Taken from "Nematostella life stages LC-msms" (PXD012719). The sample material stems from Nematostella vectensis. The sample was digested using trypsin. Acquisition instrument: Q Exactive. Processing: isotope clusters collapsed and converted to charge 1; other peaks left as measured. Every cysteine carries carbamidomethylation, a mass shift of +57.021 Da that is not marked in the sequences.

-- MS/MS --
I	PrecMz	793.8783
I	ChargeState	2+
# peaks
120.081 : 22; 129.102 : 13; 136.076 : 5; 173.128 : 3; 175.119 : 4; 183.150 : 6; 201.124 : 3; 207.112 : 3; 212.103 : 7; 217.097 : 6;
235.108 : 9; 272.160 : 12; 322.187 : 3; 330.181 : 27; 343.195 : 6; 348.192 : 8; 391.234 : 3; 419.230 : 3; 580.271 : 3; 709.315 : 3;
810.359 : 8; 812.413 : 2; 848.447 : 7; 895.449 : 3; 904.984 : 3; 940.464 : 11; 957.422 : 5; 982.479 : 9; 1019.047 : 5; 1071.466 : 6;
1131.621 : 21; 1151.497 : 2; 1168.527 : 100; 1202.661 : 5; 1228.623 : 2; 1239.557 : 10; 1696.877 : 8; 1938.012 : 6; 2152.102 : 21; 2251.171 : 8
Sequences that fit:
1) FSLAPNFTEEEFR, almost certain
Elemental formula: C73H103N17O23
Calculated monoisotopic mass: 1585.7413 Da
Precursor error: +0.5 ppm
Matched intensity: 64%
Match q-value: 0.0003
Neutral mass: 1585.742 Da
What each peak is:
F immonium: 120.081
int. SL-CO: 173.128
y1: 175.119
int. SL: 201.124
a2: 207.112
int. PN: 212.103
b2-H2O: 217.097
b2: 235.108
int. SLA: 272.160
y2: 322.187
b3-H2O: 330.181
b3: 348.192
a4: 391.234
b4: 419.230
y4: 580.271
y5: 709.315
y6: 810.359
y7: 957.422
y8: 1071.466
y9-NH3: 1151.497
y9: 1168.527
y10: 1239.557